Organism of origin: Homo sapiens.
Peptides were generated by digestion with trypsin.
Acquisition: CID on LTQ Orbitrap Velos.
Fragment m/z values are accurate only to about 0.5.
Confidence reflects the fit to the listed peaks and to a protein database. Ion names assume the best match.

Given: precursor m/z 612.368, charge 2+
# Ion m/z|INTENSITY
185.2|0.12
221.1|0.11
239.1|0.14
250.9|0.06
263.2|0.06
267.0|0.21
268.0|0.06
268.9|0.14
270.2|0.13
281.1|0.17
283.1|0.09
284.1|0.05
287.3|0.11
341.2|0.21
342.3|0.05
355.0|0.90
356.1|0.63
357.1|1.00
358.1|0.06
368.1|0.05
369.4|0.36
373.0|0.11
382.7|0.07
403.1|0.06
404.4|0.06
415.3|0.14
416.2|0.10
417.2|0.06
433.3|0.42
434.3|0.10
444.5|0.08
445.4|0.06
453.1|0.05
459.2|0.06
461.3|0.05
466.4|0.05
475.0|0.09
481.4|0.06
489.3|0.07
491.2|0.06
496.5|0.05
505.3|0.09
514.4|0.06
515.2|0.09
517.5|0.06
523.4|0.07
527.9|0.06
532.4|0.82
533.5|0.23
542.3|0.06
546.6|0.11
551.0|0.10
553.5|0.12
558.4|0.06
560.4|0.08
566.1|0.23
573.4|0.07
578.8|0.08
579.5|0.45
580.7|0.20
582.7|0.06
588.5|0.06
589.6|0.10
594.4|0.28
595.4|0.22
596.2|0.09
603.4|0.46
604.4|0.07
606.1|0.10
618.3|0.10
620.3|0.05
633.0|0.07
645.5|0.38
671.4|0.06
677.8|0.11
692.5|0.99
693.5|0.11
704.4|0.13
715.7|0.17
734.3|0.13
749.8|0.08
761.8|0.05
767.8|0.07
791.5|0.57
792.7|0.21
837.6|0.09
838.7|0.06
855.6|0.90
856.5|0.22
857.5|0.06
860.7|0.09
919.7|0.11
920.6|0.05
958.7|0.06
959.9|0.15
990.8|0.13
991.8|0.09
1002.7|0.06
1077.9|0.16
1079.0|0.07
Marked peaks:
| m/z | ion |
|---|---|
| 433.3 | y4 |
| 532.4 | y5 |
| 645.5 | y6 |
| 855.6 | y8 |
| 270.2 | b3 |
| 369.4 | b4 |
| 466.4 | b5 |
| 579.5 | b6 |
| 692.5 | b7 |
| 791.5 | b8 |
| 919.7 | b9 |
| 990.8 | b10 |
| 1077.9 | b11 |
| 287.3 | y3-H2O |
| 415.3 | y4-H2O |
| 514.4 | y5-H2O |
| 837.6 | y8-H2O |
| 185.2 | a2 |
| 603.4 | parent-H2O²⁺ |
| 434.3 | y4 13C |
| 533.5 | y5 13C |
| 580.7 | b6 13C |
| 693.5 | b7 13C |
| 856.5 | y8 13C |
| 920.6 | b9 13C |
| 991.8 | b10 13C |
| 1079.0 | b11 13C |
Possible peptides:
#1 VLGVPIIVQASQ [confident, 99%]
Modifications: none; Monoisotopic mass: 1222.7285 Da; Explained intensity: 46%; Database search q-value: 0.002; From protein: RNA-binding protein 39 (RBM39, Q14498); Position in protein: 218-229; Organism: Homo sapiens; Specificity: one end was not made by the enzyme